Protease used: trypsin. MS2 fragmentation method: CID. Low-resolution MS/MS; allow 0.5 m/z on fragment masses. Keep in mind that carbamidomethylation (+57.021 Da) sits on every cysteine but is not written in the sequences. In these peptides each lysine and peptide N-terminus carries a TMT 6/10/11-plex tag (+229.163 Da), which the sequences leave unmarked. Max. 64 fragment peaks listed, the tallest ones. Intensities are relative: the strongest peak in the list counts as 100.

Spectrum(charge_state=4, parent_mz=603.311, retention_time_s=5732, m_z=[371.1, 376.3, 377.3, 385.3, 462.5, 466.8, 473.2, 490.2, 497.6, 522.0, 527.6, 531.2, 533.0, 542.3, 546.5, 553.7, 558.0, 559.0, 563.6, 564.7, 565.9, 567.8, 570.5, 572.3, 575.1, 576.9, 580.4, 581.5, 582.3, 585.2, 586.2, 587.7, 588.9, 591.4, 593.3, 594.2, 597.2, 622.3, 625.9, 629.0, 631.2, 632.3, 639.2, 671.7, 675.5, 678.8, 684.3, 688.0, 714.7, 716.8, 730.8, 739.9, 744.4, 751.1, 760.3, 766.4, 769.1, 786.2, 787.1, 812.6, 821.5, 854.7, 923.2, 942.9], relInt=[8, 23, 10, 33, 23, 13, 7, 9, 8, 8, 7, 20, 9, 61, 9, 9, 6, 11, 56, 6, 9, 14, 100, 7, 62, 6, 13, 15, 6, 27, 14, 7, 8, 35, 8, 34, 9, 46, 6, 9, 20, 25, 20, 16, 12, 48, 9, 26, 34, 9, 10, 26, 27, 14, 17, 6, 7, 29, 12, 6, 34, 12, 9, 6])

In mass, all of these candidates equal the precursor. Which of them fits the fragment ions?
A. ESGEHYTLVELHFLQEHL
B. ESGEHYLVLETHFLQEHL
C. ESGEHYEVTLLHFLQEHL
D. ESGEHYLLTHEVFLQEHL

C; ESGEHYEVTLLHFLQEHL.

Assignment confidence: 99%
What each peak is: b5(2+) 385.3 | b6(2+) 466.8 | b7(2+) 531.2 | b12(3+) 542.3 | y9(2+) 575.1 | b13(3+) 591.4 | y10(2+) 625.9 | b9(2+) 631.2 | b4 632.3 | y5 639.2 | y11(2+) 675.5 | b10-H2O(2+) or y17-H2O(3+) 678.8 | b10(2+) 688.0 | b16(3+) 714.7 | y12(2+) 739.9 | b11(2+) 744.4 | b5 769.1 | y6 786.2 | y6 iso1 787.1 | y13(2+) 821.5 | y7 923.2 | b14(2+) 942.9